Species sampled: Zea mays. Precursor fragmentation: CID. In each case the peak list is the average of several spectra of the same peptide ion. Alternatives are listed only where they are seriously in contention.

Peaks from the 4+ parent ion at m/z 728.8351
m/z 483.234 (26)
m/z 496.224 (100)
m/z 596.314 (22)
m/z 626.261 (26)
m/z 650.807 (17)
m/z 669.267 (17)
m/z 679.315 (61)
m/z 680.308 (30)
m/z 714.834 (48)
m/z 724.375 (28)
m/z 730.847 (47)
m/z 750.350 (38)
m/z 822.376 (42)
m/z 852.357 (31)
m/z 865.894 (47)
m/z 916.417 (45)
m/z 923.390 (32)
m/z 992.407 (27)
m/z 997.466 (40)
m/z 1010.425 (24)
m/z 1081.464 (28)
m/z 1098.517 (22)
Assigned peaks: {"483.234": "y4", "496.224": "b4", "596.314": "y5", "626.261": "b13-H2O^2", "650.807": "y13^2", "679.315": "y14^2", "680.308": "b6", "714.834": "y15^2", "724.375": "y7", "750.350": "y16^2", "822.376": "y18^2", "852.357": "b8", "865.894": "y19^2", "916.417": "y20^2", "923.390": "b9", "992.407": "b10-H2O", "997.466": "y10", "1010.425": "b10", "1081.464": "b11", "1098.517": "y11"}
Best hit: HMNIPSN(+0.98)GASATSGSAAGTTTGSEGAIHGNR 99%
Modified residues: deamidation on N7 | Elemental formula: C115H186N40O47S | Monoisotopic mass: 2911.3115 Da | Matched intensity: 92% | Bonds covered: 17 of 30